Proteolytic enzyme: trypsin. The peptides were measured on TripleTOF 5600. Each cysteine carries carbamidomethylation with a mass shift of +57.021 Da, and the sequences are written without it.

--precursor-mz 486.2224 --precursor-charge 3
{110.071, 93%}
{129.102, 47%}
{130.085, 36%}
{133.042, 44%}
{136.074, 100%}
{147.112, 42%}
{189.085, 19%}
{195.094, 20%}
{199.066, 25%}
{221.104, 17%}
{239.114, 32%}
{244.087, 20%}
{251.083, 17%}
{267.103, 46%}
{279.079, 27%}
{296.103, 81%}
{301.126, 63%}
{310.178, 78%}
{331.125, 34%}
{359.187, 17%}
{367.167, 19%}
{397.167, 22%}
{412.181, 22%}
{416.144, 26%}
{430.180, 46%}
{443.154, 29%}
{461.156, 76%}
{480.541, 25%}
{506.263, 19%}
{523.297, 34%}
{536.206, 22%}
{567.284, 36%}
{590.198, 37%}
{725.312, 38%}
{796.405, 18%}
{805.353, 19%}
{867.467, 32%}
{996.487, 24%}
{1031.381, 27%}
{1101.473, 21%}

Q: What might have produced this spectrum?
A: CYHEKSENVYK (confidence 99%)

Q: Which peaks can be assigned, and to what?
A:
136.074,imm(Y)
110.071,imm(H)
296.103,a2
310.178,y2
461.156,b3
129.102,y1-18
133.042,a1
147.112,y1
590.198,b4
130.085,y1-17
567.284,y9(2+)
331.125,int(SEN)
523.297,y4
867.467,y7
443.154,b3-18
1031.381,b8-17
480.541,prec-17(3+)
996.487,y8
506.263,y4-17

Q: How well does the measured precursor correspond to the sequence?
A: The calculated m/z comes out at 486.2224, for an error of +0.1 ppm.

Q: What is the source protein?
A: Ribonuclease A M1 (RAM1, G1TMG1), residues 105 to 115.

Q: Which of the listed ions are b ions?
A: b3 and b4.

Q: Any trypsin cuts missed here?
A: 1 skipped, after K5.